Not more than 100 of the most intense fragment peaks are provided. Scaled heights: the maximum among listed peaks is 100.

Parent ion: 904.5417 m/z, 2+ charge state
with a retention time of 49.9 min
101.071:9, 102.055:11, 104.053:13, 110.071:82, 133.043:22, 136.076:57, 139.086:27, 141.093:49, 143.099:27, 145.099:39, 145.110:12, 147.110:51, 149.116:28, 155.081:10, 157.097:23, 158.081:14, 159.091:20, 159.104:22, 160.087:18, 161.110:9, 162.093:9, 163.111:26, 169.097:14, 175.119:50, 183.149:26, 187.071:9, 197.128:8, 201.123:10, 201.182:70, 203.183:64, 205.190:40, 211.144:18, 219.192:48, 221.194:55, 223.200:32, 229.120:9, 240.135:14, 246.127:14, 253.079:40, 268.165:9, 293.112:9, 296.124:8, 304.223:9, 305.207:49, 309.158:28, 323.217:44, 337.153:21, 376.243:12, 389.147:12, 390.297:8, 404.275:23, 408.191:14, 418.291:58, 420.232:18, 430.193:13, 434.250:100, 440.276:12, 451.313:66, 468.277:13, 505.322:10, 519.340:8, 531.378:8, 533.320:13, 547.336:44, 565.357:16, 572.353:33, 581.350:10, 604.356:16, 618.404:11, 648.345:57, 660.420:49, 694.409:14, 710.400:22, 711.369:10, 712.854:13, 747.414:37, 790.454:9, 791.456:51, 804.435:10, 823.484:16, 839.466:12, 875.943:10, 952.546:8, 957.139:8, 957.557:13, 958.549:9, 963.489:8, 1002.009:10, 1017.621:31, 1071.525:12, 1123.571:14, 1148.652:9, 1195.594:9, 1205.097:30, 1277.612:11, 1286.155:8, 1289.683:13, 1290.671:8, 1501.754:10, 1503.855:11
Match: [iTRAQ8plex]-EILMPIIENK[iTRAQ8plex] - 99%
Formula: C68[13C]14H142N18[15N]2O22S | Mass error: -2.8 ppm | Bond coverage: 7 of 9 | From protein: Hemolymph clottable protein (C7M84_016267, A0A423SNP0) | Location: 563-572 | Neutral mass: 1807.069 Da | Termini: one end was not made by the enzyme | Stretches of unproven order: P5-I7
Ions assigned: [(102.055, "Imm-E"), (104.053, "Imm-M"), (434.250, "b_1"), (451.313, "y_1"), (519.340, "a_2"), (547.336, "b_2"), (565.357, "y_2"), (660.420, "b_3"), (694.409, "y_3"), (790.454, "y_4-NH3"), (791.456, "b_4"), (1017.621, "y_6"), (1148.652, "y_7")]

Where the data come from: Sample species: Penaeus vannamei. Digestion enzyme: trypsin. Which instrument? Q Exactive HF.